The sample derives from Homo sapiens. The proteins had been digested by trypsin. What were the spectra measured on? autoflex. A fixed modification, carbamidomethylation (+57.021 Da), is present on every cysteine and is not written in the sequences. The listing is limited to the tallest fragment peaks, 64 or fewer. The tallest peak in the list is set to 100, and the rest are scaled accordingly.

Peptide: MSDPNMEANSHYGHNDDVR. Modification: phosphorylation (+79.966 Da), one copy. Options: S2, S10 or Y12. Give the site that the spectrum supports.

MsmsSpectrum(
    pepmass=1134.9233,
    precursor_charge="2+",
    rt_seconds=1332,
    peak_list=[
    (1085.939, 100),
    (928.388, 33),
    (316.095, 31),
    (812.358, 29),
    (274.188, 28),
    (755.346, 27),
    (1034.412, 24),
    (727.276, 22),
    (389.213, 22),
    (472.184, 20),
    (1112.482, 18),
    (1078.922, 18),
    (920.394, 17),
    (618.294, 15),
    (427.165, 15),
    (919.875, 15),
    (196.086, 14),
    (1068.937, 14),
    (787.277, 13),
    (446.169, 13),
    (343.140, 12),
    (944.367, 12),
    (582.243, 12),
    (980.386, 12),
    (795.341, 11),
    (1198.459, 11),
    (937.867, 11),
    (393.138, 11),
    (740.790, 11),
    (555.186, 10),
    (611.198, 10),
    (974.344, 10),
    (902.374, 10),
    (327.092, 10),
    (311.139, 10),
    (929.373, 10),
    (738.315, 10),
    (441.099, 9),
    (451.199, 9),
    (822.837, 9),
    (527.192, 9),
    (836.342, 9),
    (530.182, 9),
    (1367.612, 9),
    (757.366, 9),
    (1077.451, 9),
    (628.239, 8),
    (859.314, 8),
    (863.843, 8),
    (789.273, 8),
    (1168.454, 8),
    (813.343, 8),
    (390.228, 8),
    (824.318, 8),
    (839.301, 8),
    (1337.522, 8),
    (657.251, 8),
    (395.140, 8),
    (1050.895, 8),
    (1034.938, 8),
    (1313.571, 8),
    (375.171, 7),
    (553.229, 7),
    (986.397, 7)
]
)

Supporting ion data: y14²⁺ at 822.837, y16²⁺ at 928.388 and y11 at 1313.571. Fit: S2, not S10. S2, not Y12, is consistent with y14²⁺ at 822.837, y16²⁺ at 928.388 and y9 at 1112.482. The site is S2: MS[+79.9663]DPNMEANSHYGHNDDVR.

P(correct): 99%
Peaks accounted for: y2 274.188, b3-H3PO4 316.095, internal-PNM 343.140, y3 389.213, internal-NMEA 446.169, internal-PNME 472.184, b5-H3PO4 527.192, y5 618.294, y6-NH3 738.315, y6 755.346, b7-H3PO4 787.277, y7-NH3 795.341, y7 812.358, y14²⁺ 822.837, y16-NH3²⁺ 919.875, y16²⁺ 928.388, precursor-H3PO4²⁺ 1085.939, y9 1112.482, y11 1313.571